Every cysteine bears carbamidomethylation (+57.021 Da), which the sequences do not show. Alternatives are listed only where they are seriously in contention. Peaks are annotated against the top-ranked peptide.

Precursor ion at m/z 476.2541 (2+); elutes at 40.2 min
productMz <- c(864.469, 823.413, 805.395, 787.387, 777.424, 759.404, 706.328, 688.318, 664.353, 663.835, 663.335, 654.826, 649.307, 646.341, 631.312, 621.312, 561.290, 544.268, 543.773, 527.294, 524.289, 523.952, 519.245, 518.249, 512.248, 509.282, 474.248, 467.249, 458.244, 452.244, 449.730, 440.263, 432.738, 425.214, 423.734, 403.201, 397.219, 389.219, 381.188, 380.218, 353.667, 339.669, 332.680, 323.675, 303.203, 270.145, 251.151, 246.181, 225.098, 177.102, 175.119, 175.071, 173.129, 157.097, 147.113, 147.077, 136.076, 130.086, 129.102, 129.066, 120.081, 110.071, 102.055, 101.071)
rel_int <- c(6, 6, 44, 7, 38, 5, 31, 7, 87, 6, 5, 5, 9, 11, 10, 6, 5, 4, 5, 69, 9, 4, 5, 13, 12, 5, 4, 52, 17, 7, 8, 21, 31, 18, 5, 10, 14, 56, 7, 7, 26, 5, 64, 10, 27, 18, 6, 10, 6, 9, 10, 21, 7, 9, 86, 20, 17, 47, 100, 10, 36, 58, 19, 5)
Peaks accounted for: 129.102 (y1-H2O) | 664.353 (y6) | 147.113 (y1) | 527.294 (y5) | 332.680 (y6^2+) | 110.071 (imm(H)) | 389.219 (y7^2+) | 467.249 (precursor-H2O^2+) | 130.086 (y1-NH3) | 805.395 (b8) | 432.738 (y8^2+) | 706.328 (b7) | 303.203 (y3) | 353.667 (b7^2+) | 440.263 (y4) | 175.071 (b2) | 147.077 (a2) | 425.214 (b4) | 270.145 (b3-H2O) | 397.219 (a4) | 512.248 (b5) | 646.341 (y6-H2O) | 246.181 (y2) | 403.201 (b8^2+) | 323.675 (y6-H2O^2+) | 649.307 (b6) | 157.097 (GV internal) | 787.387 (b8-H2O) | 381.188 (SHGV internal) | 380.218 (y7-H2O^2+) | 688.318 (b7-H2O) | 864.469 (y8) | 251.151 (LH internal) | 621.312 (a6) | 225.098 (HS internal) | 423.734 (y8-H2O^2+) | 509.282 (y5-H2O)
Assignment: SSLHSHGVK (very high)
Chemical formula: C40H66N14O13
Mass error: +0.3 ppm
Intensity explained: 79%
Cleavages seen: 8 of 8
Precursor neutral mass: 950.494 Da
Cleavage: one end was not made by the enzyme

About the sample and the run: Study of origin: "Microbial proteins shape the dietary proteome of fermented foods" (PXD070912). Conditions of this sample: material: tempeh; extract: SDS lysate, S-Trap tryptic peptides. Digestion was done with trypsin. Acquisition details: instrument Orbitrap Exploris 480, fragmentation HCD.